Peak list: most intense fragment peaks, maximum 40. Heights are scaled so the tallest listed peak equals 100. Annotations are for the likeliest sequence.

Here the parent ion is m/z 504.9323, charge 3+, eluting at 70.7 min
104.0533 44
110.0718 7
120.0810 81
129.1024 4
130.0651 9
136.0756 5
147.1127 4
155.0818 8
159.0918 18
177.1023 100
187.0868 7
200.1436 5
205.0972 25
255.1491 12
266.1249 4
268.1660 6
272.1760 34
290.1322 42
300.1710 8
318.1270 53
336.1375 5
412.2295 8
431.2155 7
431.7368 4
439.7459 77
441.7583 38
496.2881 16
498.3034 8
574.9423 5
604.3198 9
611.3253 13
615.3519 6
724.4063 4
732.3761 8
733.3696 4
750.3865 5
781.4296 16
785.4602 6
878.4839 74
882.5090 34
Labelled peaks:
- y1, 147.1127
- y3, 412.2295
- y5, 611.3253
- y6, 724.4063
- y7, 781.4296
- y8, 878.4839
- y8^2, 439.7459
- y9^2, 496.2881
- b2, 205.0972
- b3, 336.1375
- y1-H2O, 129.1024
- b2-H2O, 187.0868
- b3-H2O, 318.1270
- a2, 177.1023
- internal PG, 155.0818
- internal QH, 266.1249
- internal LPG, 268.1660
- internal WL-CO, 272.1760
- internal WL, 300.1710
- internal PGLAQH, 604.3198
- immonium M, 104.0533
- immonium H, 110.0718
- immonium F, 120.0810
- immonium W, 159.0918
ID: GFMWLPGLAQHQK (confident)
Modifications: none | Formula: C71H105N19O16S | Calculated mass: 1511.7707 Da | Precursor error: +2.9 ppm | Matched intensity: 76% | Cleavages seen: 9 of 12 | Protein's organism: Homo sapiens

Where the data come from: Sample from Homo sapiens. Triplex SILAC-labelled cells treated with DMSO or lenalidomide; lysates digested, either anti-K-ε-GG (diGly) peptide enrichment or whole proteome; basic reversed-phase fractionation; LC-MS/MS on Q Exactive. Enzyme used for proteolysis: trypsin. Fragmentation method: HCD.